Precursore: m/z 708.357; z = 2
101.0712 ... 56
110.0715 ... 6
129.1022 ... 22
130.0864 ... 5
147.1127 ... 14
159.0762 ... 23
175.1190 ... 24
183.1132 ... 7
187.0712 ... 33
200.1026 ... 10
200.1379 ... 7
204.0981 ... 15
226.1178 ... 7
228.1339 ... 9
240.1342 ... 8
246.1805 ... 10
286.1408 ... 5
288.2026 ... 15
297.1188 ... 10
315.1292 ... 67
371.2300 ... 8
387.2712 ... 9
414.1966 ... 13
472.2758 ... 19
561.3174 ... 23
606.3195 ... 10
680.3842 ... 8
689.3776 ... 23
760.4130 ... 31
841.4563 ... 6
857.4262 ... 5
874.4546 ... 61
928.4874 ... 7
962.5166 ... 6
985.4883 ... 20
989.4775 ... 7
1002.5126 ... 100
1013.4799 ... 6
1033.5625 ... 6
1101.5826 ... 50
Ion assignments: 175.1190 -> y1; 288.2026 -> y2; 387.2712 -> y3; 561.3174 -> y4; 689.3776 -> y5; 760.4130 -> y6; 874.4546 -> y7; 1002.5126 -> y8; 1101.5826 -> y9; 187.0712 -> b2; 315.1292 -> b3; 414.1966 -> b4; 857.4262 -> y7-NH3; 985.4883 -> y8-NH3; 297.1188 -> b3-H2O; 159.0762 -> a2; 200.1026 -> internal AQ; 200.1379 -> internal QV-CO; 228.1339 -> internal QV; 101.0712 -> immonium Q
ID: DAQVQNAQC[Propionamide]VLR
Confidence in the match: 0.90
Mods: propionamide on C9 | Calculated monoisotopic mass: 1414.6987 Da | Share of listed intensity explained: 77% | Backbone bonds with an ion: 10 of 11 | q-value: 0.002 | Protein's organism: Mus musculus | Stretches of unproven order: D1-A2

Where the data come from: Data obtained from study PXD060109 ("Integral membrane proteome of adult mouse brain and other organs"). Sample: Mus musculus. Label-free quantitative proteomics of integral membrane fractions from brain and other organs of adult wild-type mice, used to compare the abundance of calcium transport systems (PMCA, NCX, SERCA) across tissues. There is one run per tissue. Sample conditions: genotype: wild type; material: bladder; extract: integral membrane fraction (carbonate-extracted); time: adult. Protease used: trypsin.